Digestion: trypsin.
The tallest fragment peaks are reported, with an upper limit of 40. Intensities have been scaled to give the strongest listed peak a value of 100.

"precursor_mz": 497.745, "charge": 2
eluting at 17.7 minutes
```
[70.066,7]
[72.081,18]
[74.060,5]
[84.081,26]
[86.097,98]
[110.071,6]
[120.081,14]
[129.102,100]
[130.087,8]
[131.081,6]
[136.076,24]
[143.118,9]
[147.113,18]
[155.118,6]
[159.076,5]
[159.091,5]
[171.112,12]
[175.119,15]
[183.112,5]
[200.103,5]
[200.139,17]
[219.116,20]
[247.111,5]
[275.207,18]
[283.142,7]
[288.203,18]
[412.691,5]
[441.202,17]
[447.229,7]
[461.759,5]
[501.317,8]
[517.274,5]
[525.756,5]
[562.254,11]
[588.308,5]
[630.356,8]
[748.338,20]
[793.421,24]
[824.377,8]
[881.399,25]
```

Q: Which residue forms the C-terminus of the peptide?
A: Lysine (K).

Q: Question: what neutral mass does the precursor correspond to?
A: The m/z less the proton mass (1.00728), all multiplied by 2, is 993.475 Da.

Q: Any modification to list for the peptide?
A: No, there is none to report.

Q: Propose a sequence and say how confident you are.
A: LGGDDFDKK [very high]

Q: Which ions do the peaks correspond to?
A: y1-18 = 129.102, immonium L/I = 86.097, immonium K-17 = 84.081, y8 = 881.399, y2 = 275.207, y1 = 147.113, y8^2+ = 441.202, a3 = 200.139, immonium F = 120.081, b2 = 171.112, a2 = 143.118, y7 = 824.377, y1-17 = 130.087, y7^2+ = 412.691

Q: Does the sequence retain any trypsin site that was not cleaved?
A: The peptide has 1, after K8.

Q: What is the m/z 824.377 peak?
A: Ion y7 is the peak at m/z 824.377: the last 7 residues (GDDFDKK), charge 1+.

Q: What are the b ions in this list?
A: b2.